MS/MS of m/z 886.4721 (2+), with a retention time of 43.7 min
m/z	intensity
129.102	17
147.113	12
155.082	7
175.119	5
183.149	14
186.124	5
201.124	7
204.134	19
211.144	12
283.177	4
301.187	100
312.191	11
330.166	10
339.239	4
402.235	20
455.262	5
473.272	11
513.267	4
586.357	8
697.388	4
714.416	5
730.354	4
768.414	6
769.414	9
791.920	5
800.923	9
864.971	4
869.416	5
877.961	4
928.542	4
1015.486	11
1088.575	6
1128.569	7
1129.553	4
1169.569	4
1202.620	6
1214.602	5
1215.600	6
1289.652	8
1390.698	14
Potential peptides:
- (+43.01)-KPLTSNC(+57.02)TIQIATPGK: 99%
Modifications: carbamylation on the N-terminus and carbamidomethylation on C7
Theoretical neutral mass: 1770.9298 Da
Error: -0.1 ppm
Observed mass: 1770.930 Da
Stretches of unproven order: P2-L3, T8-I9
Identified fragments: y1-H2O 129.102 | y1 147.113 | PG internal 155.082 | PL-CO internal 183.149 | y2-H2O 186.124 | y2 204.134 | PL internal 211.144 | y3-H2O 283.177 | y3 301.187 | PLT internal 312.191 | y4 402.235 | y5-H2O 455.262 | y5 473.272 | PLTSN internal 513.267 | y6 586.357 | y7-NH3 697.388 | y7 714.416 | y15-H2O^2 791.920 | y15^2 800.923 | p-NH3^2 877.961 | y9 928.542 | y10 1088.575 | b10-NH3 1169.569 | y11 1202.620 | y12 1289.652 | y13 1390.698

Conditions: The sample derives from Homo sapiens. Recorded for this sample: clinical group: histologically normal; time: adult; material: CD4+ T cells; extract: basic reversed-phase peptide fractionation; method: basic reversed-phase fractionation, LTQ Orbitrap Elite; fraction: 10. The digesting enzyme was trypsin. Fragment ions were generated by HCD.